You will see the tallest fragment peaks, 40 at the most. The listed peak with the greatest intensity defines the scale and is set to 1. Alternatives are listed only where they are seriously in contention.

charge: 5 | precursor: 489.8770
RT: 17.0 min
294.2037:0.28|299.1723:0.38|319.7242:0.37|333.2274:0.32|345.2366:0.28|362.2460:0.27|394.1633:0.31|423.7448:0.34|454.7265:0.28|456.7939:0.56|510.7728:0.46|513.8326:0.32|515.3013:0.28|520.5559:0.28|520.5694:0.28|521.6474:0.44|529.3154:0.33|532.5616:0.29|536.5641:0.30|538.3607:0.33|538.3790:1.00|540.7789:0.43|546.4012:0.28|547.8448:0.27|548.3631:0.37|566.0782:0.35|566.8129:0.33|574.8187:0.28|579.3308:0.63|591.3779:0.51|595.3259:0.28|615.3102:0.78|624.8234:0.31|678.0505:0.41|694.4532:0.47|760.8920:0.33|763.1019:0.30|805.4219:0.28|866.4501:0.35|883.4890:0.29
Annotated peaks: 883.4890: y(8)+ | 510.7728: y(9)++ +H | 456.7939: b(8)++ | 866.4501: y(8)-NH3+ | 615.3102: y(11)-NH3++ | 548.3631: b(5)-H2O+ | 547.8448: b(10)-H2O++
Likeliest peptide: ARPKIKAFLSSPEHVNRPINGN
Posterior probability: 0.60
Neutral mass: 2444.349 Da

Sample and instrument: Organism of origin: Mus musculus. Conditions of this sample: material: liver; extract: endogenous peptide extract. Note that the peptides were measured with no protease digestion. Measurements were performed with timsTOF HT as the instrument.